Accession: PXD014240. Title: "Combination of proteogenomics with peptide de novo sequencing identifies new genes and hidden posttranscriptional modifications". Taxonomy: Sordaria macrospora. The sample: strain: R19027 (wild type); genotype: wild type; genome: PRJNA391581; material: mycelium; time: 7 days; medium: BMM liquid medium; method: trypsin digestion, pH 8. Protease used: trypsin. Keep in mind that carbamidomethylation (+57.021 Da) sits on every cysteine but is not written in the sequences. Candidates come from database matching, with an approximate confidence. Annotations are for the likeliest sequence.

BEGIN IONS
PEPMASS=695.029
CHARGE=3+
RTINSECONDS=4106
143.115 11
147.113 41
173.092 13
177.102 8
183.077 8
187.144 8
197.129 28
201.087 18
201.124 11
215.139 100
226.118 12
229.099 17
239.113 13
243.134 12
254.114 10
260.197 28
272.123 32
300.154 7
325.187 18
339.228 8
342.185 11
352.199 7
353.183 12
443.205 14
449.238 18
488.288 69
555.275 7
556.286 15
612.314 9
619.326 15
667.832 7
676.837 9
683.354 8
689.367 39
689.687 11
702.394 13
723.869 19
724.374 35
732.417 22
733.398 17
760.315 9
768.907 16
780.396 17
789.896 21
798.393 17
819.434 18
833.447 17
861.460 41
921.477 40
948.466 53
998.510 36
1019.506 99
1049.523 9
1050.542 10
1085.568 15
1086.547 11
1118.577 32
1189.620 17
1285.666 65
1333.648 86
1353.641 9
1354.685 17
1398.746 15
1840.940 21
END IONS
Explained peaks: 147.113 = y(1); 201.124 = int IS; 215.139 = a(2); 229.099 = int MP; 239.113 = int TH; 243.134 = b(2); 260.197 = y(2); 300.154 = b(3); 342.185 = int LMP; 352.199 = int THI; 443.205 = int GFTH; 488.288 = y(4); 619.326 = y(5); 723.869 = b(13)-H2O 2+; 732.417 = y(6); 780.396 = b(7)-H2O; 798.393 = b(14) 2+; 861.460 = y(7); 998.510 = y(8); 1085.568 = b(10); 1285.666 = y(11); 1333.648 = b(12)-H2O; 1398.746 = y(12); 1840.940 = y(16)
Assignment: EIGFTHISLSHELMPMIK - 99%
Modified residues: none | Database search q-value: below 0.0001 | Protein: 5-oxoprolinase (SMACR_03136, A0A8S8ZXX1) | Position in protein: 229-246 | Protein's organism: Sordaria macrospora | Observed mass: 2082.065 Da
Probable co-eluting peptide: EAAVADMAEELIK, 2+, precursor 695.35. Ions: 201.087 = b(2); 272.123 = b(3); 833.447 = y(7); 948.466 = y(8); 1019.506 = y(9); 1118.577 = y(10); 1189.620 = y(11)